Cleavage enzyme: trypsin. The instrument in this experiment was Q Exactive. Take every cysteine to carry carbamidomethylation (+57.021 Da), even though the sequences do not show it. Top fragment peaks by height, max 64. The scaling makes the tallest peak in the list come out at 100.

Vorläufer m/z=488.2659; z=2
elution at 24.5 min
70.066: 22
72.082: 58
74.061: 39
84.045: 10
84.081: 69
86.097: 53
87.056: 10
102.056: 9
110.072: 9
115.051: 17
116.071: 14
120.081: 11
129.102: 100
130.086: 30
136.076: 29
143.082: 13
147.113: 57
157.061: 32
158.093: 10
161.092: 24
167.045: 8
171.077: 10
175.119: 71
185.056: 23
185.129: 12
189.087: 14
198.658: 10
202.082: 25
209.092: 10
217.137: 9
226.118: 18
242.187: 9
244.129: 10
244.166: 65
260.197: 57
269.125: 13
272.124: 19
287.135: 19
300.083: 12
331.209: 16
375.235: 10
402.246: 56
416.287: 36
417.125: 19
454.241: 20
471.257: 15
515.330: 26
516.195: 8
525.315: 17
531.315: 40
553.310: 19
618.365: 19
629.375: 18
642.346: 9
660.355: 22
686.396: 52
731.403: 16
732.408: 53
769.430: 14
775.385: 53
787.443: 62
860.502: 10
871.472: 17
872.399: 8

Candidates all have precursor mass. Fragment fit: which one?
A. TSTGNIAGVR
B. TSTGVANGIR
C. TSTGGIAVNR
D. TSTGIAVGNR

Answer: A
Matched b and y ion counts: 8 for A, 5 for B, 5 for C and 5 for D.

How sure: firm, 99%
Assigned peaks:
| m/z | ion |
|---|---|
| 72.082 | imm(V) |
| 74.061 | a1 |
| 86.097 | imm(L/I) |
| 87.056 | imm(N) |
| 158.093 | y1-NH3 |
| 161.092 | a2 |
| 171.077 | b2-H2O |
| 175.119 | y1 |
| 189.087 | b2 |
| 272.124 | b3-H2O |
| 331.209 | y3 |
| 402.246 | y4 |
| 515.330 | y5 |
| 629.375 | y6 |
| 686.396 | y7 |
| 769.430 | y8-H2O |
| 787.443 | y8 |
Probably mixed in: SNDEDGVLK (2+, m/z 488.73): y1 147.113, b2 202.082, y2 260.197, y4 416.287, y5 531.315, y6 660.355, y7 775.385